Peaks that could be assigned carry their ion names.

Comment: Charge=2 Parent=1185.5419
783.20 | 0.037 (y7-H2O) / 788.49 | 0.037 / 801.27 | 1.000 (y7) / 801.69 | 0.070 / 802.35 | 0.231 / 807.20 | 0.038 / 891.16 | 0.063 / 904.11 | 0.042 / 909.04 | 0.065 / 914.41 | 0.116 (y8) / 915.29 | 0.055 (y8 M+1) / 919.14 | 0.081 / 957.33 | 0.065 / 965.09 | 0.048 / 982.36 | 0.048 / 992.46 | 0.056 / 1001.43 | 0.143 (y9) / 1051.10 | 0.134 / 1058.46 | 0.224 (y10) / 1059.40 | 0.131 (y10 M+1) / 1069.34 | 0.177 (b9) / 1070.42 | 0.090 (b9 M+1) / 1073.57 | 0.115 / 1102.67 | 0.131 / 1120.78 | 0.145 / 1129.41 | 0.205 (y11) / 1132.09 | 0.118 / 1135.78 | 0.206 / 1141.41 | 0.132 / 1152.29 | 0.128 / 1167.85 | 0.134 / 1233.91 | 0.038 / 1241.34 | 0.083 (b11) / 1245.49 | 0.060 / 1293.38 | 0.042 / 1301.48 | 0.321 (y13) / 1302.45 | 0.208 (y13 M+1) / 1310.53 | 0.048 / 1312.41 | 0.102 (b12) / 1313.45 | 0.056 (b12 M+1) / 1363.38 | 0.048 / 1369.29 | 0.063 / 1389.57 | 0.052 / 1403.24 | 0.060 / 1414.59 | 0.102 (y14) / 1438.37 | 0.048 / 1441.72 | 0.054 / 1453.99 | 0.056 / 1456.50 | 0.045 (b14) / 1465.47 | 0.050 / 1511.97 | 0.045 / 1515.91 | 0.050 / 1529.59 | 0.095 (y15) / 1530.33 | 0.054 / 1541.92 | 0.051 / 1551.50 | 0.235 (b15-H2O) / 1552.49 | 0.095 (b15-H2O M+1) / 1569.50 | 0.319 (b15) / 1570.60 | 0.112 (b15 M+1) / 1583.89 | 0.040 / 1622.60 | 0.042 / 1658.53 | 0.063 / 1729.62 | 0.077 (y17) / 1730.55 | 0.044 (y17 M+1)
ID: GWSYFAEDIGDAGSIPEELGEK [90%]
Modified residues: none | Formula: C106H152N24O38 | Calculated monoisotopic mass: 2369.0699 Da | Precursor mass error: -0.3 ppm | Intensity explained: 57% | Backbone bonds with an ion: 9 of 21 | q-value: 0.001 | Organism: Saccharomyces cerevisiae | Precursor neutral mass: 2369.069 Da

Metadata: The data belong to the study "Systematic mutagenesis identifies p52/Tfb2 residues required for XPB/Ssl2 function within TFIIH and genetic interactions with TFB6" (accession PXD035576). Sample source (organism): Saccharomyces cerevisiae. Sample details: material: Rad3-protein A immunoprecipitate (TFIIH) from whole-cell extract; medium: CSM minus leucine; extract: IgG pull-down, TEV elution, trypsin digest. Digestion protease: trypsin. Data were collected on Orbitrap Eclipse. The fragment scans are low resolution (about ±0.5 m/z).